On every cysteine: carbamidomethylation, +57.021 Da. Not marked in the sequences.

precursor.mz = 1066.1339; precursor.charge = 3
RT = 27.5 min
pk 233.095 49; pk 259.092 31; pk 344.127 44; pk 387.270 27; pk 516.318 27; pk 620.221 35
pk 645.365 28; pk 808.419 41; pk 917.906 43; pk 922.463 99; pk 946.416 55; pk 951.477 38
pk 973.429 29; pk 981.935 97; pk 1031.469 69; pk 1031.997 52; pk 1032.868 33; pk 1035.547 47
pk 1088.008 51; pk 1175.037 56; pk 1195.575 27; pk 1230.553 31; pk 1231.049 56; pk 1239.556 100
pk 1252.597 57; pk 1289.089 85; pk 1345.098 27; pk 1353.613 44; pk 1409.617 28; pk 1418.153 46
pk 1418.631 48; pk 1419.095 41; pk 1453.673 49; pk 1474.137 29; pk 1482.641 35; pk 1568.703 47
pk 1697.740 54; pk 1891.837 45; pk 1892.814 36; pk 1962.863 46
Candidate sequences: unknown

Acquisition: Sample organism: Homo sapiens. Recorded for this sample: material: cell-derived xenograft tumor; extract: HA-agarose immunoprecipitate, tryptic digest. The protein sample was treated with trypsin for digestion. The instrument was Q Exactive HF, and the fragmentation method was HCD.